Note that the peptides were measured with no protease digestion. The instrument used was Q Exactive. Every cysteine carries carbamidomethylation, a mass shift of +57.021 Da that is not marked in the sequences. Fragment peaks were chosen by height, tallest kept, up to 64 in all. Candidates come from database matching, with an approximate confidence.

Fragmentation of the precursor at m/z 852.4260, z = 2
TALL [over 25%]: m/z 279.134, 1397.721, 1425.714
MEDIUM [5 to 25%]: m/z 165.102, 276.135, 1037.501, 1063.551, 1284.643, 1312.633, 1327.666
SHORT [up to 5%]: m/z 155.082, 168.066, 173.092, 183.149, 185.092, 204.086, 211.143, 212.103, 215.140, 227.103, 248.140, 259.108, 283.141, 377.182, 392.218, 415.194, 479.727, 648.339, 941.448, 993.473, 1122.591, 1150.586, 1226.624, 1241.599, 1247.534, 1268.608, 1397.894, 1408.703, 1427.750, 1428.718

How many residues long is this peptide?
A total of 15 residues.

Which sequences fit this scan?
FQTTYGSRAQTALPY, 99%

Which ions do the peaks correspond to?
279.134 → y2
392.218 → y3
1063.551 → y10
1226.624 → y11
1327.666 → y12
1428.718 → y13
276.135 → b2
377.182 → b3
941.448 → b8
1241.599 → b11
1312.633 → b12
1425.714 → b13
259.108 → b2-17
248.140 → a2
1284.643 → a12
1397.721 → a13
155.082 → int TA-18
173.092 → int TA
183.149 → int LP-28
211.143 → int LP

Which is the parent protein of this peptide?
Vesicle-associated membrane protein 7 (Vamp7, P70280, Mus musculus), residues 86 to 100.

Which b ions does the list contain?
b2, b3, b8, b11, b12 and b13.

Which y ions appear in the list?
y2, y3, y10, y11, y12 and y13.

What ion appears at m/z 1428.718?
That's y13 at m/z 1428.718, in other words the last 13 residues (TTYGSRAQTALPY), charge 1+.